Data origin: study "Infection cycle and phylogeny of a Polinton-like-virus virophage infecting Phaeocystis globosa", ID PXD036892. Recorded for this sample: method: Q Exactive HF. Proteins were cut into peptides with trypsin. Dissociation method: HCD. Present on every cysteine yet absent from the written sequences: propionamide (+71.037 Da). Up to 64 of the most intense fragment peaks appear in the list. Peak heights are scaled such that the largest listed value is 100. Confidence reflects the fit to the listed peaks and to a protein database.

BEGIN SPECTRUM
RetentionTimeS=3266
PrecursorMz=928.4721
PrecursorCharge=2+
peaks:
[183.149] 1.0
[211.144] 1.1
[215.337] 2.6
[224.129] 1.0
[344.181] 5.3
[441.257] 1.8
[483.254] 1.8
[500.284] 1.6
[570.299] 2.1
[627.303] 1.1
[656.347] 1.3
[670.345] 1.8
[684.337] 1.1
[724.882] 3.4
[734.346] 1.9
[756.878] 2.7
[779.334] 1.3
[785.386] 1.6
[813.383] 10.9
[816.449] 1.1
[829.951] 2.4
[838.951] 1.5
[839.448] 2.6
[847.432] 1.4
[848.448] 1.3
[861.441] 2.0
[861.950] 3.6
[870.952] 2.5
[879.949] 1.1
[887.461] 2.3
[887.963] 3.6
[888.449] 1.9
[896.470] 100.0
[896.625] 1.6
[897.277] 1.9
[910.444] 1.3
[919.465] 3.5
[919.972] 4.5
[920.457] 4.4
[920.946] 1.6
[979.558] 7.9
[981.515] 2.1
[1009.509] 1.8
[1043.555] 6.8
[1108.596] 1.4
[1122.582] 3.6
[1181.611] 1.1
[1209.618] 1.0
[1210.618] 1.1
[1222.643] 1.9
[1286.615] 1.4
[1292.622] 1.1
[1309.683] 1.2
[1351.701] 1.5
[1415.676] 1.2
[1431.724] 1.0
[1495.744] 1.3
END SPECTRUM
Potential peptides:
1. GINRENEPVLSM(ox)RPLD - near certain
PTMs: oxidation on M12
Calculated monoisotopic mass: 1854.9258 Da
Precursor mass error: +2.1 ppm
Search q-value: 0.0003
Residues whose order the peaks leave open: G1-R4, P14-L15
Fragment annotation: 344.18 -> y3 | 500.28 -> y4 | 734.35 -> y6 | 847.43 -> y7 | 1043.56 -> y9 | 1415.68 -> y12 | 441.26 -> b4 | 570.30 -> b5 | 684.34 -> b6 | 813.38 -> b7 | 910.44 -> b8 | 1009.51 -> b9 | 1122.58 -> b10 | 1209.62 -> b11 | 756.88 -> b13++ | 861.95 -> b15++ | 483.25 -> y4-NH3 | 979.56 -> y9-CH4SO | 1108.60 -> y10-CH4SO | 1222.64 -> y11-CH4SO | 1495.74 -> b13-NH3 | 656.35 -> a6 | 785.39 -> a7 | 981.52 -> a9 | 896.47 -> p-CH4SO++ | 919.47 -> p-H2O++ | 919.97 -> p-NH3++ | 1210.62 -> b11 isotope